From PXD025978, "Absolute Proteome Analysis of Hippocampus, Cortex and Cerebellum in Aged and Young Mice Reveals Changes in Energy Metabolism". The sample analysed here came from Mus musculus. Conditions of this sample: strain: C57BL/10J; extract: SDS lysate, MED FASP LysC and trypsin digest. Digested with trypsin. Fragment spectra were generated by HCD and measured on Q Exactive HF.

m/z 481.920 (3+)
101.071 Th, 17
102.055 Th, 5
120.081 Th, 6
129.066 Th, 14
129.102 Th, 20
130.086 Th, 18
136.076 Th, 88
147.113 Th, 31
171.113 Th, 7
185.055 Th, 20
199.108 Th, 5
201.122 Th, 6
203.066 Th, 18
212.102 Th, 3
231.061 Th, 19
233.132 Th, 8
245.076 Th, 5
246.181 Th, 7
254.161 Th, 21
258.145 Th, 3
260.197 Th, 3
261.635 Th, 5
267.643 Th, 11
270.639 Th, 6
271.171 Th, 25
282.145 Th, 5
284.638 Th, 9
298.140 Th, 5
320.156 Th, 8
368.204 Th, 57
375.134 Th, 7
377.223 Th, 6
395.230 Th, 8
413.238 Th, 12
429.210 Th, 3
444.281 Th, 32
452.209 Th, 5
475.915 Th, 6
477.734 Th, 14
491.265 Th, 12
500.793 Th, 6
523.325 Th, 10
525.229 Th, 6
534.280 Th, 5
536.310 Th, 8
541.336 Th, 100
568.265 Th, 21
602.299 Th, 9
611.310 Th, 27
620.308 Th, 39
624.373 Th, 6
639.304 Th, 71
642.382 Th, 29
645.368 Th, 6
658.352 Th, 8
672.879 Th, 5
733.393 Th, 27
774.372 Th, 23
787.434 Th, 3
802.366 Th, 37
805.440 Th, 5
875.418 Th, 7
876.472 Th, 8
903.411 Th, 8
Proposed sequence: RPNPCAYTPPSLK, probability 0.99
Elemental formula: C64H102N18O18S; Intensity explained: 69%; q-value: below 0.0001; Source protein: Protein phosphatase 1 regulatory subunit 1B (Ppp1r1b, Q60829); Species: Mus musculus
Fragment matches: y1 at 147.113, y2 at 260.197, y4 at 444.281, y5 at 541.336, y5++ at 271.171, y6 at 642.382, y7 at 805.440, b2 at 254.161, b3 at 368.204, b4++ at 233.132, b5 at 568.265, b5++ at 284.638, b6 at 639.304, b6++ at 320.156, b7 at 802.366, b8 at 903.411, b8++ at 452.209, y1-H2O at 129.102, y1-NH3 at 130.086, y5-H2O at 523.325, y6-H2O at 624.373, y7-H2O at 787.434, a6 at 611.310, a7 at 774.372, a8 at 875.418, prec-H2O+++ at 475.915, internal TP-CO at 171.113, internal TP at 199.108, internal SL at 201.122, internal PN at 212.102, internal PPS at 282.145, internal PPSL at 395.230, Imm-Y at 136.076